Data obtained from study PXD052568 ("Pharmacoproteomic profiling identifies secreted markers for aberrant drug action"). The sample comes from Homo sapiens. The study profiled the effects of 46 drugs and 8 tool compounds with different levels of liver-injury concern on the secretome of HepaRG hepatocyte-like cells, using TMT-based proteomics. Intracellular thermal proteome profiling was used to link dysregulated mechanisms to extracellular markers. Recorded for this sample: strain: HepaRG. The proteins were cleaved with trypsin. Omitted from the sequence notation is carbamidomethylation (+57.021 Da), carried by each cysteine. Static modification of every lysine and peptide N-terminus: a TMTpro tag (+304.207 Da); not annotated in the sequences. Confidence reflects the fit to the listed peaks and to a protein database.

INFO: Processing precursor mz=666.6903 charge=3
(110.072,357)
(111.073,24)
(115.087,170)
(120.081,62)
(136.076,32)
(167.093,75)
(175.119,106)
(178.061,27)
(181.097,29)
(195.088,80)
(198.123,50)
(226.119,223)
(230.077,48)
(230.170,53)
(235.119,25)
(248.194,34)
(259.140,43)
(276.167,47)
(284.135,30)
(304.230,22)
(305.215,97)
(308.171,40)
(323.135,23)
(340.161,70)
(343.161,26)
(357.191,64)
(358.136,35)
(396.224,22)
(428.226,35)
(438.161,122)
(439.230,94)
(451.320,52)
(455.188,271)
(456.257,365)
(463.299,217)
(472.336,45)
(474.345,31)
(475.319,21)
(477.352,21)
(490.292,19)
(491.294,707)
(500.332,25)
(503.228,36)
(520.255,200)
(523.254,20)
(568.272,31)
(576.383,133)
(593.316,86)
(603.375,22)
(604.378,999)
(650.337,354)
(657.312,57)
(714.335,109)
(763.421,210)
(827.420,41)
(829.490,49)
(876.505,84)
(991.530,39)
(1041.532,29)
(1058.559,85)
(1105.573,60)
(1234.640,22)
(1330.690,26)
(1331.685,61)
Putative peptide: WLPQNDLLGHPM[+15.9949]TR, probability 0.99
PTMs: oxidation on M12
Formula: C83[13C]7H141N23[15N]2O24S
Monoisotopic mass: 1997.0478 Da
Mass error: +0.7 ppm
Matched intensity: 83%
Observed mass: 1997.049 Da
Matched peaks:
110.07: imm H
111.07: imm H iso1
167.09: int(GH-CO)
175.12: y1
195.09: int(GH)
198.12: int(PQ-CO)
226.12: int(PQ)
230.08: int(ND)
235.12: int(HP)
259.14: y2-NH3
276.17: y2
305.22: intact tag
308.17: int(LGH)
340.16: int(PQN)
343.16: int(NDL)
358.14: int(QND)
455.19: int(PQND)
456.26: y4-CH4SO
463.30: a1
491.29: b1
503.23: y4-NH3
520.26: y4
568.27: int(PQNDL)
576.38: a2
593.32: y5-CH4SO
604.38: b2
650.34: y6-CH4SO
657.31: y5
714.34: y6
763.42: y7-CH4SO
827.42: y7
829.49: b4
876.51: y8-CH4SO
991.53: y9-CH4SO
1041.53: b6-NH3
1058.56: b6
1105.57: y10-CH4SO
1330.69: y12-CH4SO